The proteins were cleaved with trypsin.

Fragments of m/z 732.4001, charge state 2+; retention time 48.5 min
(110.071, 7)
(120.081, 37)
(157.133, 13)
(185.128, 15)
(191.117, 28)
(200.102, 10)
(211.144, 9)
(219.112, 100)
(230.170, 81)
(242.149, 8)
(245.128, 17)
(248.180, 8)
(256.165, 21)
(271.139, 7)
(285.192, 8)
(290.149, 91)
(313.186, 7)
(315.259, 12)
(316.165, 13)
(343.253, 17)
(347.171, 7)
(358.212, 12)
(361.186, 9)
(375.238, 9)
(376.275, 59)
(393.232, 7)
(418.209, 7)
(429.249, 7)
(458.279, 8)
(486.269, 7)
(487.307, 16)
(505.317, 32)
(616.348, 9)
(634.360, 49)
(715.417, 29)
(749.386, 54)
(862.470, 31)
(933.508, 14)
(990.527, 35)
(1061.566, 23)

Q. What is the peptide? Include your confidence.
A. FAALAGAIDEEK[TMT6plex] (high, 99%)

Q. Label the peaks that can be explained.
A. Imm-F (120.08), int. AL-CO (157.13), int. AL (185.13), a(2) (191.12), int. AGA (200.10), b(2) (219.11), whole tag (230.17), int. LAG (242.15), int. AAL (256.17), b(3) (290.15), int. ALAG (313.19), y(1) (376.28), y(2)-H2O (487.31), y(2) (505.32), y(3)-H2O (616.35), y(3) (634.36), b(8) (715.42), y(4) (749.39), y(5) (862.47), y(6) (933.51), y(7) (990.53), y(8) (1061.57)